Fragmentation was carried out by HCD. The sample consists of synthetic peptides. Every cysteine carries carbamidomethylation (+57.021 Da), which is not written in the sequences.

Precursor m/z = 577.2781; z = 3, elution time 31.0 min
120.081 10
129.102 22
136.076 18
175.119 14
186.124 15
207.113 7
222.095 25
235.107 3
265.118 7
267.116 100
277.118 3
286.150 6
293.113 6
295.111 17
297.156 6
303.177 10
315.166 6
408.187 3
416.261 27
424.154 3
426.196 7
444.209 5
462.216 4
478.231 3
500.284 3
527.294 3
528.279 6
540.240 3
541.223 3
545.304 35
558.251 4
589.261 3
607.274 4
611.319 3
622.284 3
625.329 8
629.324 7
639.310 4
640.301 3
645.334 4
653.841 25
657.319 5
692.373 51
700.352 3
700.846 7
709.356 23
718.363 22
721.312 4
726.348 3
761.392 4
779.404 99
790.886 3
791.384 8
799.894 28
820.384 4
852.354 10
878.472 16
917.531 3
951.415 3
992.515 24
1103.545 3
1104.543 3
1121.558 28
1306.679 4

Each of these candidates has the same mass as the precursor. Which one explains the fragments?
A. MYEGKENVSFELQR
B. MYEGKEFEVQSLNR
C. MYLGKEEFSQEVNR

Candidate A: MYEGKENVSFELQR.

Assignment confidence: firm
Annotation:
175.119 y1
303.177 y2
416.261 y3
545.304 y4
692.373 y5
779.404 y6
878.472 y7
992.515 y8
1121.558 y9
625.329 y10(2+)
1306.679 y11
653.841 y11(2+)
718.363 y12(2+)
799.894 y13(2+)
295.111 b2
424.154 b3
852.354 b7
951.415 b8
286.150 y2-17
527.294 y4-18
528.279 y4-17
761.392 y6-18
1103.545 y9-18
645.334 y11-17(2+)
709.356 y12-18(2+)
790.886 y13-18(2+)
791.384 y13-17(2+)
267.116 a2
186.124 internal GK
207.113 internal SF-28
235.107 internal SF
265.118 internal YE-28
277.118 internal FE
293.113 internal YE
297.156 internal EGK-18
315.166 internal EGK
444.209 internal EGKE
478.231 internal YEGK
120.081 imm. F
136.076 imm. Y
1104.543 y9-18 13C